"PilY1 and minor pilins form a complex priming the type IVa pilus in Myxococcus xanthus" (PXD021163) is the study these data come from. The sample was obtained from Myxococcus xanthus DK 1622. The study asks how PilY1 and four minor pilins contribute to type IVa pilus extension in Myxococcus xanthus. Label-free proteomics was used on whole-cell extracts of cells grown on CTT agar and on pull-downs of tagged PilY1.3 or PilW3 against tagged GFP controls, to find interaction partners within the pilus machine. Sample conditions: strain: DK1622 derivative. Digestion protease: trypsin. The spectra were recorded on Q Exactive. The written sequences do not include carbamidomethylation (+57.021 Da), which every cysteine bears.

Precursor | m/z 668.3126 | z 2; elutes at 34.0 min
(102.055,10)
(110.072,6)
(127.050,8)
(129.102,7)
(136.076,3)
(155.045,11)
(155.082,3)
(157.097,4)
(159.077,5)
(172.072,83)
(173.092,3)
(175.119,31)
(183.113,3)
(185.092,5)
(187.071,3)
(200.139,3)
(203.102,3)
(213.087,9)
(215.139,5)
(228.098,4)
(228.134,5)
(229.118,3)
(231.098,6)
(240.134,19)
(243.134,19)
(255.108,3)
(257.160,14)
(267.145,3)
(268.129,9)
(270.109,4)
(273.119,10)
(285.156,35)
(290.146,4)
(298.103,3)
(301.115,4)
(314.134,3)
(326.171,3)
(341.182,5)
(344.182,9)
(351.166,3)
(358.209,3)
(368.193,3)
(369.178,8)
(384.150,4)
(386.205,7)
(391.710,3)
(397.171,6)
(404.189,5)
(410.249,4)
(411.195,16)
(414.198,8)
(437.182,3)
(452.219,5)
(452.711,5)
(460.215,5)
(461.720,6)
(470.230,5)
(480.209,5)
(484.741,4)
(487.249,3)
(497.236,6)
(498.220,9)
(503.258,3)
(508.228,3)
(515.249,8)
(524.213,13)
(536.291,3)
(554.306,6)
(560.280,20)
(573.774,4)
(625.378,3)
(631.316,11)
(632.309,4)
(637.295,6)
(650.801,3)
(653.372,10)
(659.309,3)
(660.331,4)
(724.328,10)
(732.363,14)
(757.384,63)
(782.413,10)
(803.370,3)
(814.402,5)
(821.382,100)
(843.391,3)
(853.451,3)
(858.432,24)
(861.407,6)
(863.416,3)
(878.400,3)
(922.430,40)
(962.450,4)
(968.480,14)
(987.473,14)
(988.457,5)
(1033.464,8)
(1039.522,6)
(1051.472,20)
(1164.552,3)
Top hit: GNLETPSLSM(ox)DR
Match confidence: 99%
Chemical formula: C53H90N16O22S | Monoisotopic mass: 1334.6136 Da | Error: -2.2 ppm | Bonds covered: 10 of 11 | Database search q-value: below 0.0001 | Neutral mass: 1334.611 Da | Stretches of unproven order: G1-N2
Marked peaks: 175.119 y1 | 290.146 y2 | 437.182 y3 | 524.213 y4 | 637.295 y5 | 724.328 y6 | 821.382 y7 | 411.195 y7++ | 922.430 y8 | 461.720 y8++ | 1051.472 y9 | 1164.552 y10 | 172.072 b2 | 285.156 b3 | 414.198 b4 | 515.249 b5 | 273.119 y2-NH3 | 460.215 y4-CH4SO | 660.331 y6-CH4SO | 757.384 y7-CH4SO | 803.370 y7-H2O | 858.432 y8-CH4SO | 452.711 y8-H2O++ | 987.473 y9-CH4SO | 1033.464 y9-H2O | 573.774 y10-H2O++ | 155.045 b2-NH3 | 267.145 b3-H2O | 268.129 b3-NH3 | 397.171 b4-NH3 | 497.236 b5-H2O | 498.220 b5-NH3 | 257.160 a3 | 386.205 a4 | 487.249 a5 | 659.309 prec-H2O++ | 157.097 int PS-CO | 185.092 int PS | 200.139 int NL-CO | 203.102 int ET-CO | 213.087 int ET-H2O | 215.139 int LE-CO | 228.134 int NL | 231.098 int ET | 243.134 int LE | 326.171 int LET-H2O | 344.182 int LET | 102.055 immonium E